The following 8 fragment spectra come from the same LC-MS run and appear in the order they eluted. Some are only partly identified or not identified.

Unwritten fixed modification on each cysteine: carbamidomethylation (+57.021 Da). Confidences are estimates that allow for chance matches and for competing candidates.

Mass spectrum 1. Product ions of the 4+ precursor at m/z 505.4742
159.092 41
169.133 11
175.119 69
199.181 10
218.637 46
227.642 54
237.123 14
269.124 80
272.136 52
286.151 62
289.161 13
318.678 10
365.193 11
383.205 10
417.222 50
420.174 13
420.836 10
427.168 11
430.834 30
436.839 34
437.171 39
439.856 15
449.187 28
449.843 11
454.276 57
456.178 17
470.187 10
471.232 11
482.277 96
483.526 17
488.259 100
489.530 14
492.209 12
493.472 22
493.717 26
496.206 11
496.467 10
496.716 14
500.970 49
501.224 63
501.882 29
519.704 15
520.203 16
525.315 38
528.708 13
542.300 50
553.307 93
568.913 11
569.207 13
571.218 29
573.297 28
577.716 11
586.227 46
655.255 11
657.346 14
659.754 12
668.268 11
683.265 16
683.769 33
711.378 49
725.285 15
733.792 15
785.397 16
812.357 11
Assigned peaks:
ion	m/z
y1+	175.119
y2+	289.161
y3+	417.222
y4+	488.259
y8++	528.708
y9++	586.227
y10+++	436.839
y11++	683.265
y12++	733.792
y12+++	489.530
b2+	286.151
b3+	383.205
b4+	482.277
b5+	553.307
b7+	711.378
b11+++	420.174
b12+++	449.187
y2-NH3+	272.136
y4-NH3+	471.232
y8-H2O++	519.704
y8-NH3++	520.203
y9-NH3++	577.716
y12-NH3++	725.285
b2-NH3+	269.124
b3-H2O+	365.193
b6-H2O++	318.678
a4+	454.276
a5+	525.315
parent-H2O++++	500.970
parent-NH3++++	501.224
immonium W	159.092
y10+++ isotope	437.171
Best candidate: ERPVATGHDEQSWAQNR + a calcium ion in place of two protons (+37.947 Da) (site open) [90%]
Source protein: Peptidoglycan-associated lipoprotein (pal, Q9I4Z4)

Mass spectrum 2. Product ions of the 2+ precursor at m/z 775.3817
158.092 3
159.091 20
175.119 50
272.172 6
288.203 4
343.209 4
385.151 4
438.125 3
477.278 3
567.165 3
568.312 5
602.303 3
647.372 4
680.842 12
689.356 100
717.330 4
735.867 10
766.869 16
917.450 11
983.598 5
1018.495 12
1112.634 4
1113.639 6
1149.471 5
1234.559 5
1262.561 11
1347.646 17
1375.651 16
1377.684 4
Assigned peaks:
ion	m/z
y1+	175.119
y2+	288.203
y9+	983.598
y10+	1112.634
y12+	1377.684
y12++	689.356
b4+	438.125
b5+	567.165
b11+	1149.471
b12+	1262.561
b13+	1375.651
y1-NH3+	158.092
y12-NH3++	680.842
a12+	1234.559
a13+	1347.646
parent-NH3++	766.869
y10+ isotope	1113.639
Best candidate: GDNEEQNVGIALLR + a sodium ion in place of a proton (+21.982 Da) (site open) [40%]

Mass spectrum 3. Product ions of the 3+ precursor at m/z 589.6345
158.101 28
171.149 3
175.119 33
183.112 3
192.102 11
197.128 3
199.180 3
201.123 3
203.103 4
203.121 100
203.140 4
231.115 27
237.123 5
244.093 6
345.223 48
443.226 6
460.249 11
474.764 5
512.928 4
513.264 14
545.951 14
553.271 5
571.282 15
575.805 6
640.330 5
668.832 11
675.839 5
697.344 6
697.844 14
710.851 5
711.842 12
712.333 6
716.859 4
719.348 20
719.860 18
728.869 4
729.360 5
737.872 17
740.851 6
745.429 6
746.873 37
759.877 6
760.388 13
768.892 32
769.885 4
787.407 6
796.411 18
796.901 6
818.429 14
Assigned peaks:
ion	m/z
y1+	175.119
y3+	345.223
y4+	460.249
y12++	668.832
y13++	719.348
y14++	768.892
y14+++	512.928
y15++	818.429
y15+++	545.951
b2+	231.115
y4-NH3+	443.226
y14-H2O++	759.877
a2+	203.121
VT-H2O internal	183.112
VT internal	201.123
Best candidate: MVVTLIAPIAMEDGLR with a calcium ion in place of two protons (+37.947 Da) (unlocalised) [30%]

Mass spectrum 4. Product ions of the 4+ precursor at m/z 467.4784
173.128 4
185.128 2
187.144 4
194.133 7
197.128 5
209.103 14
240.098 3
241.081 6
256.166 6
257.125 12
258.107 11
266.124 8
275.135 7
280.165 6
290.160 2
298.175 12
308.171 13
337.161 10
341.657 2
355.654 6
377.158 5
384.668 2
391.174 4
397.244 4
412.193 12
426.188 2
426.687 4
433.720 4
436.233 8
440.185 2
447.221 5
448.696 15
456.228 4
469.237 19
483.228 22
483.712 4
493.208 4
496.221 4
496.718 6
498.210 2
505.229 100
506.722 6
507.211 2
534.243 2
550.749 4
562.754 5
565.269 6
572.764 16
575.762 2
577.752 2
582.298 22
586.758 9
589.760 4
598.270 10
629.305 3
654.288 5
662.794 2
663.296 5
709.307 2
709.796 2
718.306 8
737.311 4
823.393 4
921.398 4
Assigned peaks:
ion	m/z
y2+	275.135
y3+	412.193
y4+	483.228
y5+	582.298
y9++	562.754
y10++	598.270
y11++	662.794
y2-H2O+	257.125
y2-NH3+	258.107
y5-NH3+	565.269
y10-NH3++	589.760
y12-NH3++	718.306
b2-H2O+	197.128
b3-H2O+	298.175
b4-H2O+	397.244
a2+	187.144
VAH internal	308.171
AHQ internal	337.161
Best candidate: ITTVQEAIDYIVAHQQ + a calcium ion in place of two protons (+37.947 Da) (site open) [40%]

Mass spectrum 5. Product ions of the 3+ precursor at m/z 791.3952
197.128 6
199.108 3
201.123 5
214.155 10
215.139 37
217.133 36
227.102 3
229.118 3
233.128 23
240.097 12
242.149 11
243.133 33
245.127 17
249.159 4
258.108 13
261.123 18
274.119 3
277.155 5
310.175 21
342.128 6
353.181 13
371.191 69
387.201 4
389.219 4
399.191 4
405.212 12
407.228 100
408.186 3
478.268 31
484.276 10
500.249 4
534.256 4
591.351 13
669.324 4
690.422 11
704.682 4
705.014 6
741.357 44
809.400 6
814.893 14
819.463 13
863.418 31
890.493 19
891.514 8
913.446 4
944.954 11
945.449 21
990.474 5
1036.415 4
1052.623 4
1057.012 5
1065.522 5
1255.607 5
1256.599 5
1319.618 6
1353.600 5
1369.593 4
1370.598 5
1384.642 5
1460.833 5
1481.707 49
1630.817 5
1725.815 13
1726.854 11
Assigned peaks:
ion	m/z
y2+	310.175
y3+	407.228
y4+	478.268
y5+	591.351
y6+	690.422
y7+	819.463
y8+	890.493
y11+	1255.607
y12+	1384.642
y13+	1481.707
y13++	741.357
y14++	814.893
y15+	1725.815
y15++	863.418
y16++	944.954
y18++	1065.522
b2+	243.133
b3+	371.191
b4+	484.276
b11+	1369.593
y3-H2O+	389.219
y18-NH3++	1057.012
b3-H2O+	353.181
a2+	215.139
PE-CO internal	199.108
DL-CO internal	201.123
QL-CO internal	214.155
PF-CO internal	217.133
PE internal	227.102
DL internal	229.118
YP-CO internal	233.128
EQ-H2O internal	240.097
QL internal	242.149
PF internal	245.127
LY-CO internal	249.159
EQ internal	258.108
YP internal	261.123
LY internal	277.155
QLY internal	405.212
EQLY internal	534.256
y16++ isotope	945.449
b11+ isotope	1370.598
Best candidate: IEQLYPFPEDDLAEVLAPYK + a sodium ion in place of a proton (+21.982 Da) (site open) [90%]
Source protein: 2-oxoglutarate dehydrogenase E1 component (sucA, Q9I3D3)

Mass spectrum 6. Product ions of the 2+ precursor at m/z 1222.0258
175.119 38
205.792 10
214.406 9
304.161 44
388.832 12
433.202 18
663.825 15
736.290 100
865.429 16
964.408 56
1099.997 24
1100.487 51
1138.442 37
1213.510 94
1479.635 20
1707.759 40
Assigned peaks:
ion	m/z
y1+	175.119
y2+	304.161
y3+	433.202
y6+	736.290
y8+	964.408
b10+	1138.442
b13+	1479.635
b15+	1707.759
parent-NH3++	1213.510
Best candidate: EDLAEQSIDDLLDIDGMDEER with a sodium ion in place of a proton (+21.982 Da) (unlocalised) [40%]

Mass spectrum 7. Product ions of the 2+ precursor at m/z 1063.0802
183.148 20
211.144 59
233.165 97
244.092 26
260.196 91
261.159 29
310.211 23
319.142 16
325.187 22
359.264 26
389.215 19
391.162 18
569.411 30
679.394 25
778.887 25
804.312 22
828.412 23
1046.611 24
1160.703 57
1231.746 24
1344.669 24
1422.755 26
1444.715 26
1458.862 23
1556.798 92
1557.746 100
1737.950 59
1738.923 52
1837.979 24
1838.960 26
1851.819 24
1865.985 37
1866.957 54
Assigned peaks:
ion	m/z
y2+	260.196
y3+	359.264
y5+	569.411
y9+	1046.611
y13+	1458.862
b2+	261.159
b3+	389.215
b16+	1865.985
a2+	233.165
PLV internal	310.211
NPL internal	325.187
FQD internal	391.162
Best candidate: LFQDYDLALLEVNPLVIK + a sodium ion in place of a proton (+21.982 Da) (site open) [40%]

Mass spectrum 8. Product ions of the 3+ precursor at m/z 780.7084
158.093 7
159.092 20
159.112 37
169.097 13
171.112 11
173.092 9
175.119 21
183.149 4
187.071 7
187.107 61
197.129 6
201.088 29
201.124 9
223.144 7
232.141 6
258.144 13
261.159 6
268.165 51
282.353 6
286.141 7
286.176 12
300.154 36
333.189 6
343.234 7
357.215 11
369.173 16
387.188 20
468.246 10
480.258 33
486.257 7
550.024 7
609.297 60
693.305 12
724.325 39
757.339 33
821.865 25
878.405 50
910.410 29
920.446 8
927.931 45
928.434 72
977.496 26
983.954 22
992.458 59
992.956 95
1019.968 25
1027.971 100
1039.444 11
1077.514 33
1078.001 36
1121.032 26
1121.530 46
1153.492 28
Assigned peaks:
ion	m/z
y1+	175.119
y2+	232.141
y3+	333.189
y4+	480.258
y5+	609.297
y6+	724.325
y7+	910.410
y8+	1039.444
y9+	1153.492
y13++	821.865
y14++	878.405
y15++	927.931
y16++	992.458
y17++	1027.971
y18++	1077.514
y19++	1121.032
b2+	187.107
b3+	286.176
b4+	357.215
b5+	486.257
b9+	977.496
y1-NH3+	158.093
y16-NH3++	983.954
b2-H2O+	169.097
b3-H2O+	268.165
b5-H2O+	468.246
a2+	159.112
VA internal	171.112
AE-CO internal	173.092
AE internal	201.088
SVA internal	258.144
VAE internal	300.154
SVAE internal	387.188
immonium W	159.092
y15++ isotope	928.434
y16++ isotope	992.956
y19++ isotope	1121.530
Best candidate: VSVAEVIEQPLNEWDEFTGR, carrying a sodium ion in place of a proton (+21.982 Da) at an undetermined site [90%]
Source protein: Resistance-Nodulation-Cell Division (RND) multidrug efflux membrane fusion protein MexE (mexE, Q9I0Y9)

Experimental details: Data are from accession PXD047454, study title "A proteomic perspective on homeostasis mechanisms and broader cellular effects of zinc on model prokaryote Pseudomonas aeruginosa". Sample origin: Pseudomonas aeruginosa PAO1. The sample: material: cells; medium: M9 minimal medium; time: 16 h (mid-log phase). Digestion enzyme: trypsin. The mass spectrometer used for acquisition was Q Exactive.